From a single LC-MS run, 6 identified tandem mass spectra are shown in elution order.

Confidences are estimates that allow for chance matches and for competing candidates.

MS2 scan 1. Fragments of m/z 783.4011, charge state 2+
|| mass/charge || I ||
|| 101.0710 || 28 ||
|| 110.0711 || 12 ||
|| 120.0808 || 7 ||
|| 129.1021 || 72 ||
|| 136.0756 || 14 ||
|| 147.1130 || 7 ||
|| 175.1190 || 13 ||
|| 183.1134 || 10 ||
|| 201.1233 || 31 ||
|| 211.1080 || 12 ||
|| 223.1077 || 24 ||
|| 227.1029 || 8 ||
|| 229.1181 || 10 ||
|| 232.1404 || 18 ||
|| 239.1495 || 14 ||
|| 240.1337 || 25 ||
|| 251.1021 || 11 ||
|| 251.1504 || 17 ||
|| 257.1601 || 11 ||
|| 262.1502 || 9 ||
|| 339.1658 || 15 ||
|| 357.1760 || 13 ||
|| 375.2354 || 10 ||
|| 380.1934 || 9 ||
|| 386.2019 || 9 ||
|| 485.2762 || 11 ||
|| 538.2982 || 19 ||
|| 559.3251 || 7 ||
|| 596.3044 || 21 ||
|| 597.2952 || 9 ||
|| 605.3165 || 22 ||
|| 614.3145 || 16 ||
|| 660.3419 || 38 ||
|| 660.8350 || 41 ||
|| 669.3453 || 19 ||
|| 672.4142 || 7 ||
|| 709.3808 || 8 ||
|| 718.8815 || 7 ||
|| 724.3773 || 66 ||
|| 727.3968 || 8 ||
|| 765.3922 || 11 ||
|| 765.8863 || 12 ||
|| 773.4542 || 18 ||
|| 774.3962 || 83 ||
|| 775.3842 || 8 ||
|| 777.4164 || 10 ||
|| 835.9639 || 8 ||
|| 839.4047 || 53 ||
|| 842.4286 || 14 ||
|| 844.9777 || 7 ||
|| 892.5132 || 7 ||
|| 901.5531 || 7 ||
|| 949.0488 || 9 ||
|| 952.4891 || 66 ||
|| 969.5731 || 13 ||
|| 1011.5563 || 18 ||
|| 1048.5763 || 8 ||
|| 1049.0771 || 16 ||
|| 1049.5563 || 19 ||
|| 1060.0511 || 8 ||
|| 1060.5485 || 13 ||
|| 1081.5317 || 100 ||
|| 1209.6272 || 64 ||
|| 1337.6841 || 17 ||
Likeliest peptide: EVQKEIDWYLSR
Reliability: 99%
Bonds covered: 11 of 11
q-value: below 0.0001
Assignments: 175.1190 (y1), 262.1502 (y2), 375.2354 (y3), 538.2982 (y4), 724.3773 (y5), 839.4047 (y6), 952.4891 (y7), 1081.5317 (y8), 1209.6272 (y9), 605.3165 (y9²⁺), 1337.6841 (y10), 669.3453 (y10²⁺), 718.8815 (y11²⁺), 229.1181 (b2), 357.1760 (b3), 485.2762 (b4), 614.3145 (b5), 727.3968 (b6), 842.4286 (b7), 660.3419 (y10-H2O²⁺), 660.8350 (y10-NH3²⁺), 211.1080 (b2-H2O), 339.1658 (b3-H2O), 596.3044 (b5-H2O), 201.1233 (a2), 774.3962 (precursor-H2O²⁺), 257.1601 (internal-QK), 386.2019 (internal-QKE), 101.0710 (imm Q), 136.0756 (imm Y)

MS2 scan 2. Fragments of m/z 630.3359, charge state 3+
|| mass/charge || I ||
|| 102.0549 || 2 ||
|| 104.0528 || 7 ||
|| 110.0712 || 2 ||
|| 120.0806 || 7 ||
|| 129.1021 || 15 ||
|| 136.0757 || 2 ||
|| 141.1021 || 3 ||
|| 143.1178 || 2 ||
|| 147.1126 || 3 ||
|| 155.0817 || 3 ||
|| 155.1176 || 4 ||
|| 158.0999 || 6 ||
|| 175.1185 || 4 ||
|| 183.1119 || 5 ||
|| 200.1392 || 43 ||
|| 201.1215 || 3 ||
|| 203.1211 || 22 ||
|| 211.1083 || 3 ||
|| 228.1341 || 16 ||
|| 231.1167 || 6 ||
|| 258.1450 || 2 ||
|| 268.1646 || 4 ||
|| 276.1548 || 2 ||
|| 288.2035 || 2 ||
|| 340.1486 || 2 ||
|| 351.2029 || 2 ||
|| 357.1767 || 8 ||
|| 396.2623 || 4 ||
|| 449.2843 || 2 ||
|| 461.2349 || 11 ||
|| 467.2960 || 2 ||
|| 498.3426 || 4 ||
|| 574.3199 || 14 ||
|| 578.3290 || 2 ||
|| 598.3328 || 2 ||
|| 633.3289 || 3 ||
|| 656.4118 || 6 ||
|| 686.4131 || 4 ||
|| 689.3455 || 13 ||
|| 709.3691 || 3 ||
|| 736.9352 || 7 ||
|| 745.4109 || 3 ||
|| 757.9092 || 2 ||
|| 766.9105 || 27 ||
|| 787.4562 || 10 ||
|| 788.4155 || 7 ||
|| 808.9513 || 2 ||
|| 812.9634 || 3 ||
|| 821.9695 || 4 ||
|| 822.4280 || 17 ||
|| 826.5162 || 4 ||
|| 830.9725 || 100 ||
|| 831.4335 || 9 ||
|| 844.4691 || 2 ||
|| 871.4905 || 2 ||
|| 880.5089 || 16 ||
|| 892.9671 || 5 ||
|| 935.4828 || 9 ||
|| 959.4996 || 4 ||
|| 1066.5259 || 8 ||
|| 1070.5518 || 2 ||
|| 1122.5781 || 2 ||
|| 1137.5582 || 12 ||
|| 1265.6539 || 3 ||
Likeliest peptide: NIEPGLKAMFVDIGQEK
Reliability: 99%
Bonds covered: 12 of 16
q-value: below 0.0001
Assignments: 147.1126 (y1), 276.1548 (y2), 461.2349 (y4), 574.3199 (y5), 689.3455 (y6), 788.4155 (y7), 935.4828 (y8), 1066.5259 (y9), 1137.5582 (y10), 1265.6539 (y11), 633.3289 (y11²⁺), 766.9105 (y14²⁺), 831.4335 (y15²⁺), 228.1341 (b2), 357.1767 (b3), 129.1021 (y1-H2O), 258.1450 (y2-H2O), 757.9092 (y14-H2O²⁺), 822.4280 (y15-H2O²⁺), 211.1083 (b2-NH3), 340.1486 (b3-NH3), 200.1392 (a2), 155.0817 (internal-PG), 268.1646 (internal-PGL), 396.2623 (internal-PGLK), 467.2960 (internal-PGLKA), 102.0549 (imm E), 104.0528 (imm M), 120.0806 (imm F)

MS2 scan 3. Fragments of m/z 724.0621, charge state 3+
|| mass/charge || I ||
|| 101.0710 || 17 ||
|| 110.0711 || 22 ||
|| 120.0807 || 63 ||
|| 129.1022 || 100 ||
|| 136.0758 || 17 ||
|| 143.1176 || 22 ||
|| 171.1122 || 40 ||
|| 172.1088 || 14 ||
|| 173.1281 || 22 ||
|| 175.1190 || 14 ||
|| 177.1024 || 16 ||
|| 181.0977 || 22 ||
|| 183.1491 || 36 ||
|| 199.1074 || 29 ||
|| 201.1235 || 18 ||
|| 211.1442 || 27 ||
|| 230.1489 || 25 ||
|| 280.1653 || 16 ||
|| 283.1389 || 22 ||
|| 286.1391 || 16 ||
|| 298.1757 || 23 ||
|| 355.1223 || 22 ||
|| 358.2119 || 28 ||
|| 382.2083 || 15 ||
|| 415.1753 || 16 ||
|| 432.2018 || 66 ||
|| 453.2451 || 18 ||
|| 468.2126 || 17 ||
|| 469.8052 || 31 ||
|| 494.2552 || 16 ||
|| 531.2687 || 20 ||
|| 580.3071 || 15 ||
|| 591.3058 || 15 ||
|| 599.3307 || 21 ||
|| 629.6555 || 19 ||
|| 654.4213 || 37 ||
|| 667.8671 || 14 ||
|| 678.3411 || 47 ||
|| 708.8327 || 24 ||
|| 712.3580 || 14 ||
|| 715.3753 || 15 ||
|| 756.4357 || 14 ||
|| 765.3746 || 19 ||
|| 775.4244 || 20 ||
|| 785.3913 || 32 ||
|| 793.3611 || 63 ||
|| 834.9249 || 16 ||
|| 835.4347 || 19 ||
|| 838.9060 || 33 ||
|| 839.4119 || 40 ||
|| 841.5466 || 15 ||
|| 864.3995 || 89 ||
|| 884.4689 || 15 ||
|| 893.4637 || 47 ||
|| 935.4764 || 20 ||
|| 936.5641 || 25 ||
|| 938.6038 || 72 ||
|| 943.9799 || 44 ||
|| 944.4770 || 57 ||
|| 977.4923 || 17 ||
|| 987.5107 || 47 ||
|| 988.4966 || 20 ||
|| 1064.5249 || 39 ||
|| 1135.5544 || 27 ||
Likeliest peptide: TKLPTIPGQVASIADFVPGCR
Reliability: 99%
Bonds covered: 12 of 20
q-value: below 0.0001
Assignments: 175.1190 (y1), 432.2018 (y4), 531.2687 (y5), 678.3411 (y6), 793.3611 (y7), 864.3995 (y8), 977.4923 (y9), 1064.5249 (y10), 1135.5544 (y11), 230.1489 (b2), 654.4213 (b6), 936.5641 (b9), 415.1753 (y4-NH3), 283.1389 (internal-PGQ), 382.2083 (internal-PGQV), 453.2451 (internal-PGQVA), 101.0710 (imm Q), 120.0807 (imm F)

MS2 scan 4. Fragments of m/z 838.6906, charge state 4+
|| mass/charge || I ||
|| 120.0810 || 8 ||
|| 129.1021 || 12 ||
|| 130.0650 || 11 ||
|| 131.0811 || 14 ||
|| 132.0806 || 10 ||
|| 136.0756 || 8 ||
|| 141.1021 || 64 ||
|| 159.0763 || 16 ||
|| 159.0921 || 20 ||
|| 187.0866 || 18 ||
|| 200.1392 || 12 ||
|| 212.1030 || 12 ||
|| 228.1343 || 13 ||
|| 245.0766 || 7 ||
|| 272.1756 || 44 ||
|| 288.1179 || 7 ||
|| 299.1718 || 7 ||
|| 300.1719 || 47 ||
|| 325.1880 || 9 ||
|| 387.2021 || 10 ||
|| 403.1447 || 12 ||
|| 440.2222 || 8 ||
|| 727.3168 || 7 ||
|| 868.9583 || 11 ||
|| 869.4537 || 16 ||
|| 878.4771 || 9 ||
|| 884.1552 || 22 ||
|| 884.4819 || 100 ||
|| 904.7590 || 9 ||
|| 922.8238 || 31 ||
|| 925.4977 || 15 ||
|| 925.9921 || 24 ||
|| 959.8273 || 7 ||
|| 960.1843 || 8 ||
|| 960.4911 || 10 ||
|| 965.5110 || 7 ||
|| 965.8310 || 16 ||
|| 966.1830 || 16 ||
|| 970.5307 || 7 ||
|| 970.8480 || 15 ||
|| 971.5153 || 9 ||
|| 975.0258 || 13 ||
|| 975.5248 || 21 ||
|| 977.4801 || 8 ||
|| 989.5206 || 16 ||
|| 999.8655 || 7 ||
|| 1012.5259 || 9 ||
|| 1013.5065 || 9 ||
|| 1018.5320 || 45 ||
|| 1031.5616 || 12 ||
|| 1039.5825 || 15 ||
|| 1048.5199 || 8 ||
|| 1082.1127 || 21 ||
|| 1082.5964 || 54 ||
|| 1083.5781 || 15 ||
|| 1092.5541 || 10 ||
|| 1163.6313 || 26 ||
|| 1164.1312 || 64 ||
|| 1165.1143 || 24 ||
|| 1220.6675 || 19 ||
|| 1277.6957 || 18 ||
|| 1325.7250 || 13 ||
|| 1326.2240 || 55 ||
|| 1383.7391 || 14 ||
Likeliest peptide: LWSAEDPNLYTLVLTLKRDGKTEEMVSSR
Reliability: 90%
Bonds covered: 10 of 28
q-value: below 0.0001
Assignments: 868.9583 (y15²⁺), 925.4977 (y16²⁺), 975.0258 (y17²⁺), 1031.5616 (y18²⁺), 1082.1127 (y19²⁺), 1163.6313 (y20²⁺), 1325.7250 (y23²⁺), 884.1552 (y23³⁺), 965.5110 (y25³⁺), 300.1719 (b2), 387.2021 (b3), 1048.5199 (y9-H2O), 440.2222 (b4-H2O), 970.5307 (b17-H2O²⁺), 272.1756 (a2), 288.1179 (internal-SAE), 325.1880 (internal-PNL), 403.1447 (internal-SAED), 136.0756 (imm Y), 159.0921 (imm W), 869.4537 (y15²⁺ isotope), 925.9921 (y16²⁺ isotope), 975.5248 (y17²⁺ isotope), 1164.1312 (y20²⁺ isotope)

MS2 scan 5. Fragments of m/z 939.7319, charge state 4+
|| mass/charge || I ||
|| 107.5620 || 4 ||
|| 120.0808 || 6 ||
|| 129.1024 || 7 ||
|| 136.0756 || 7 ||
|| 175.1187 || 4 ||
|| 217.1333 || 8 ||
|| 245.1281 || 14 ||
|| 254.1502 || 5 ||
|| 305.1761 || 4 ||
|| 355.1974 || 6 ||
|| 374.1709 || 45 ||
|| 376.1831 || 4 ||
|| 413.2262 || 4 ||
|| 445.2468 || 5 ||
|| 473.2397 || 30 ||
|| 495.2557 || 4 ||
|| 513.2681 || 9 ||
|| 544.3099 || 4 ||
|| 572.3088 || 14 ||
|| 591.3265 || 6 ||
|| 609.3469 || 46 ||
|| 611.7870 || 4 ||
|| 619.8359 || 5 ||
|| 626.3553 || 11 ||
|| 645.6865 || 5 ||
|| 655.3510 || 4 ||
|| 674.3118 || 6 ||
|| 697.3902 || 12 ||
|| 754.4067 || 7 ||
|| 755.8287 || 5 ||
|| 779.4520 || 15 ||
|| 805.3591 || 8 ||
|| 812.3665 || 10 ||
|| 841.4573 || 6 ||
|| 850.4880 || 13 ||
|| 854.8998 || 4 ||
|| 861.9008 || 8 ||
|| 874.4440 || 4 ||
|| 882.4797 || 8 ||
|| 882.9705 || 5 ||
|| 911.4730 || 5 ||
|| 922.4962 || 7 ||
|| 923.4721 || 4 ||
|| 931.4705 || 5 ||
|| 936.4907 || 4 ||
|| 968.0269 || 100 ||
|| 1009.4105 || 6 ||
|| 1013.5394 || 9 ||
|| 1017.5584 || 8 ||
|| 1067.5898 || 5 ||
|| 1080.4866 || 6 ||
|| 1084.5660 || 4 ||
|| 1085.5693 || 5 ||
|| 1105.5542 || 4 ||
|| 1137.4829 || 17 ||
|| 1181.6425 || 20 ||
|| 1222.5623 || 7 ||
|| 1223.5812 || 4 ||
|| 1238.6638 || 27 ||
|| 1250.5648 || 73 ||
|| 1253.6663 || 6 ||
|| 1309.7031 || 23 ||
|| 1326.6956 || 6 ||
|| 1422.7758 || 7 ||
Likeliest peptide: GGEEADALHEAGIPFEVVPGVTSAIAGPAYAGIPVTHR
Reliability: 90%
Bonds covered: 16 of 37
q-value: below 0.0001
Assignments: 175.1187 (y1), 413.2262 (y3), 609.3469 (y5), 305.1761 (y5²⁺), 779.4520 (y7), 850.4880 (y8), 1181.6425 (y11), 591.3265 (y11²⁺), 1238.6638 (y12), 619.8359 (y12²⁺), 1309.7031 (y13), 655.3510 (y13²⁺), 1422.7758 (y14), 841.4573 (y17²⁺), 968.0269 (y20²⁺), 645.6865 (y20³⁺), 1017.5584 (y21²⁺), 1253.6663 (y25²⁺), 1137.4829 (b12), 1250.5648 (b13), 674.3118 (b14²⁺), 812.3665 (b16²⁺), 861.9008 (b17²⁺), 882.4797 (y18-NH3²⁺), 1222.5623 (a13), 217.1333 (internal-PF-CO), 245.1281 (internal-PF), 254.1502 (internal-VPG), 355.1974 (internal-PGVT), 374.1709 (internal-PFE), 473.2397 (internal-PFEV), 513.2681 (internal-PGVTSA), 572.3088 (internal-PFEVV), 120.0808 (imm F), 136.0756 (imm Y)

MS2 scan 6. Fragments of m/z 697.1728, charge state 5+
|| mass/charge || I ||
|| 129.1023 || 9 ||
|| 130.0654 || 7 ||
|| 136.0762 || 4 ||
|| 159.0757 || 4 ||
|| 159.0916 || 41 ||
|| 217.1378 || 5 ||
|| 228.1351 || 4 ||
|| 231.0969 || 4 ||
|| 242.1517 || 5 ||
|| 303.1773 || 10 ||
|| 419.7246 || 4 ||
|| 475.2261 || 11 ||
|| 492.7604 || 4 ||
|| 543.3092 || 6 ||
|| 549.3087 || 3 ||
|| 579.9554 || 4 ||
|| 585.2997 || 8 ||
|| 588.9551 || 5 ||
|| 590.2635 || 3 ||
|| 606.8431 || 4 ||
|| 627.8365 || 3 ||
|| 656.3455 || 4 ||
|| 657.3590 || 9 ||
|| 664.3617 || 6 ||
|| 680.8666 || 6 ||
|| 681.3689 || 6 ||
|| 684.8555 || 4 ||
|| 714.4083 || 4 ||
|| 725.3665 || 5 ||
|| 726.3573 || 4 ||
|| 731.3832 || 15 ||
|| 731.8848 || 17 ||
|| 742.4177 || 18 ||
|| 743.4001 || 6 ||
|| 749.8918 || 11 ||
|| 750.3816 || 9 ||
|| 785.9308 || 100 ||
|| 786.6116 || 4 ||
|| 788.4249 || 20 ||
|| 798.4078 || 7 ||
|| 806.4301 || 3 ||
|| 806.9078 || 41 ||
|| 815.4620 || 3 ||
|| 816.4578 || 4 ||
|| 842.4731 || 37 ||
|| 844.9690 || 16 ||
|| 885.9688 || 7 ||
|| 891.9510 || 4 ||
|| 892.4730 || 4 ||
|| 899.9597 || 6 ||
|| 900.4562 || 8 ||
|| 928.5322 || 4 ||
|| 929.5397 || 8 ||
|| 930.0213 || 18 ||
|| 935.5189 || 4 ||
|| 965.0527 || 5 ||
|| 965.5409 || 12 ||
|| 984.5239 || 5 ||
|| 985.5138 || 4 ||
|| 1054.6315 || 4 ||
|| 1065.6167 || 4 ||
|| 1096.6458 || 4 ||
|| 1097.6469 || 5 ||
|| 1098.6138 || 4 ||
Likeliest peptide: IMKEQRIEAIDGNNWISGIIDRLILDGDGAR
Reliability: 90%
Bonds covered: 12 of 30
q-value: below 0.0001
Assignments: 303.1773 (y3), 475.2261 (y5), 590.2635 (y6), 543.3092 (y10²⁺), 657.3590 (y12²⁺), 742.4177 (y14²⁺), 785.9308 (y15²⁺), 842.4731 (y16²⁺), 935.5189 (y17²⁺), 606.8431 (b10²⁺), 664.3617 (b11²⁺), 749.8918 (b13²⁺), 806.9078 (b14²⁺), 899.9597 (b15²⁺), 798.4078 (y8-H2O), 217.1378 (a2), 159.0916 (imm W), 900.4562 (b15²⁺ isotope)

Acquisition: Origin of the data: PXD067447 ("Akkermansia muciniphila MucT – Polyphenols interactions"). Organism of origin: Akkermansia muciniphila ATCC BAA-835. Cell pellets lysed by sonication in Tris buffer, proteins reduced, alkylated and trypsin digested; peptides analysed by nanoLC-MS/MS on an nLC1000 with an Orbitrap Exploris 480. Recorded for this sample: strain: MucT (ATCC BAA-835); material: cells; medium: basal medium; treatment: vehicle control; time: 12 h. The protein sample was treated with trypsin for digestion. Data were collected with HCD fragmentation on Orbitrap Exploris 480.